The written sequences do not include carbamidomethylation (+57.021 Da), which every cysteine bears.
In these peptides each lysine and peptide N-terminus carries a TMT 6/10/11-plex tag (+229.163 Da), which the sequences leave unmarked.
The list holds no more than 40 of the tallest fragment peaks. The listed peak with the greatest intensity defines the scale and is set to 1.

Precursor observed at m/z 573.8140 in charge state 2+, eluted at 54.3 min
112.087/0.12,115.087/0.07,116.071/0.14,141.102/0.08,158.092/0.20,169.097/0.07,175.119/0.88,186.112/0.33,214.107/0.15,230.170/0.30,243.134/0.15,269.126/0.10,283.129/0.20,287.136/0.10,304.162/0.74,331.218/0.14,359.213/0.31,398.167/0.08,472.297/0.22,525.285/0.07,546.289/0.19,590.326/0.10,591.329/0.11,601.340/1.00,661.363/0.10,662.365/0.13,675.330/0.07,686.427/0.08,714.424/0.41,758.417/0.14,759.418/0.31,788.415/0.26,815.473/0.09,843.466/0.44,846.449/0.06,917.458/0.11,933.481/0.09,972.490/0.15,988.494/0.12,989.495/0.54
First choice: ELEIEER 99%
Precursor error: +0.3 ppm | Explained intensity: 64% | Protein match: Eukaryotic translation initiation factor 3 subunit A (EIF3A, Q14152) | Organism: Homo sapiens | Measured neutral mass: 1145.613 Da | Residues whose order the peaks leave open: none
What each peak is:
| m/z | ion |
|---|---|
| 175.119 | y1 |
| 304.162 | y2 |
| 546.289 | y4 |
| 675.330 | y5 |
| 788.415 | y6 |
| 359.213 | b1 |
| 472.297 | b2 |
| 601.340 | b3 |
| 714.424 | b4 |
| 843.466 | b5 |
| 158.092 | y1-17 |
| 287.136 | y2-17 |
| 331.218 | a1 |
| 686.427 | a4 |
| 815.473 | a5 |
| 243.134 | internal LE |
| 112.087 | imm. R-17 |
| 230.170 | intact tag |

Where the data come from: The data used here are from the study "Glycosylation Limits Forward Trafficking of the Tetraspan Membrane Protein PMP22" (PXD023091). The sample is from Homo sapiens. Cleavage enzyme: trypsin. Fragmentation: HCD.